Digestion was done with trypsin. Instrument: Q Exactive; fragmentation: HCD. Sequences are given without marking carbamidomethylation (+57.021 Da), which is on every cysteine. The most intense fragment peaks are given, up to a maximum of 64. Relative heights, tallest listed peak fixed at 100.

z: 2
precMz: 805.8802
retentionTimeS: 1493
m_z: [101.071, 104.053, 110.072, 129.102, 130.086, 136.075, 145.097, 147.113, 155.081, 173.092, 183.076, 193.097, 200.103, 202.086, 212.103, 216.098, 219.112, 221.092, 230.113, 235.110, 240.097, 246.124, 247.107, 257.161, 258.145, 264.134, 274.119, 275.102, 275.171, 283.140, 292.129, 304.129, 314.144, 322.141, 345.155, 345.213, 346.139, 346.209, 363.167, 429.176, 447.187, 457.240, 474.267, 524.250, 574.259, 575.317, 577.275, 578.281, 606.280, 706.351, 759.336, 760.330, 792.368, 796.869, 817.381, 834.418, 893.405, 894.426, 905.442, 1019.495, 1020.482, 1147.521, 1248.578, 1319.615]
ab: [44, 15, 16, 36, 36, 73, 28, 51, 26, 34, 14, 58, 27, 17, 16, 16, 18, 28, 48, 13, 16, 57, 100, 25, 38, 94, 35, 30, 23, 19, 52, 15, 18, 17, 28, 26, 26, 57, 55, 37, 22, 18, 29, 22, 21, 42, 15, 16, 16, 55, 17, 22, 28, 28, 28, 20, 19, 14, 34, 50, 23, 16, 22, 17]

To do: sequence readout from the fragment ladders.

Given a precursor m/z of 805.8802 and a charge of 2+, the neutral mass equals 1609.746 Da.

Beginning at water plus a proton (19.018), read the y ions from the C-terminus:
y1 147.113: +128.095 = K
y2 275.171: +128.058 = Q
y3 346.209: +71.038 = A
y4 474.267: +128.058 = Q
y5 575.317: +101.050 = T
y6 706.351: +131.034 = M
y7 834.418: +128.067 = Q
y8 905.442: +71.024 = A
y9 1019.495: +114.053 = N
Last y -> MH+ (whole peptide): 591.26 = a stretch that the mass alone does not identify

Series: b; read from: N-terminus; start: a proton (1.007):
b2 292.129: +291.122 = a gap, perhaps Q + Y
b3 363.167: +71.038 = A

From b 363.167, y 1019.495 and the neutral mass: 229.10 = a gap, perhaps Q + T

What the steps support is <291.122>A<229.10>NAQMTQAQK; they leave the rest open.

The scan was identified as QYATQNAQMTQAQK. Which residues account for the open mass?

QY weighs 291.122, for the gap of 291.122.
TQ weighs 229.106, for the gap of 229.10.
The whole peptide comes to 1609.752 Da, against 1609.746 measured.

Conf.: 0.99
Peaks accounted for:
  101.071 a1
  104.053 Imm-M
  129.102 y1-H2O
  130.086 y1-NH3
  136.075 Imm-Y
  145.097 int AT-CO
  147.113 y1
  155.081 int AT-H2O
  173.092 int AT
  200.103 int AQ
  212.103 int TQ-H2O
  230.113 int TQ
  235.110 int YA
  257.161 y2-H2O
  258.145 y2-NH3
  264.134 a2
  274.119 b2-H2O
  275.102 b2-NH3
  275.171 y2
  292.129 b2
  314.144 int QNA
  345.155 b3-H2O
  346.139 b3-NH3
  346.209 y3
  363.167 b3
  447.187 b4-NH3
  457.240 y4-NH3
  474.267 y4
  574.259 b5-H2O
  575.317 y5
  706.351 y6
  759.336 b7-H2O
  760.330 b7-NH3
  796.869 prec-H2O++
  817.381 y7-NH3
  834.418 y7
  905.442 y8
  1019.495 y9
  1248.578 y11
  1319.615 y12